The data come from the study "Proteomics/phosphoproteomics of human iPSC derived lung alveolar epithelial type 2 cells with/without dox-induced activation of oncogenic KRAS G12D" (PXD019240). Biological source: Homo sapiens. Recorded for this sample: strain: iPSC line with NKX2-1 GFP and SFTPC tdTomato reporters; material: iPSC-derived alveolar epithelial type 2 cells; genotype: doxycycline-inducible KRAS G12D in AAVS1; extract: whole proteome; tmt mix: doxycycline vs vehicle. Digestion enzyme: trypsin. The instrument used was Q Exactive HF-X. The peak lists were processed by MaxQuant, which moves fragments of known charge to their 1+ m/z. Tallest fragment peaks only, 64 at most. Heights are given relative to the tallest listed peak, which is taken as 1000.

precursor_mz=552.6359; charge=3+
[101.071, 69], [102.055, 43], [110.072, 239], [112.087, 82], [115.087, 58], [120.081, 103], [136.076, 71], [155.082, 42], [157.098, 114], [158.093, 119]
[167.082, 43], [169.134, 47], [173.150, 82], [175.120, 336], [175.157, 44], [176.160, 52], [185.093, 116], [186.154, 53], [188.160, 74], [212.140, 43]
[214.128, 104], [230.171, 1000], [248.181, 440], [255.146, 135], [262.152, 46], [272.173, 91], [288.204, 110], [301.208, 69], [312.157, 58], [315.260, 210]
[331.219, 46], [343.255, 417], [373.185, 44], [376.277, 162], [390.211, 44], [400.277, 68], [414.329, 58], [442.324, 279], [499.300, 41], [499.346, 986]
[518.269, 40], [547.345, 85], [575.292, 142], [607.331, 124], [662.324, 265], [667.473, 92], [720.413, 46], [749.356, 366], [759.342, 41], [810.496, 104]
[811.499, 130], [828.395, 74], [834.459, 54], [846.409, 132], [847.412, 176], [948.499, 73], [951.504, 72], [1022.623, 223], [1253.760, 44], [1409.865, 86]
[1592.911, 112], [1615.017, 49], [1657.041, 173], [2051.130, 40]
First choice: [+229.1629]-LVGPVDPSSGQQSR, 99%
Theoretical neutral mass: 1654.8841 Da
Precursor error: +1.0 ppm
Protein match: Receptor-type tyrosine-protein phosphatase eta (PTPRJ, Q12913)
Protein positions: 313-326
Neutral mass: 1654.886 Da
Specificity: one end was not made by the enzyme
Order not fixed by the main ion series: P4-D6
Assigned peaks: y1 at 175.120, y2 at 262.152, y3 at 390.211, y4 at 518.269, y5 at 575.292, y6 at 662.324, y7 at 749.356, y8 at 846.409, b1 at 343.255, b2 at 442.324, b3 at 499.346, b6 at 810.496, y1-NH3 at 158.093, y3-NH3 at 373.185, y8-H2O at 828.395, a1 at 315.260, a2 at 414.329, internal GP at 155.082, internal VG at 157.098, internal PS-H2O at 167.082, internal PS at 185.093, internal PVD at 312.157, imm Q at 101.071, imm R-NH3 at 112.087, intact tag at 230.171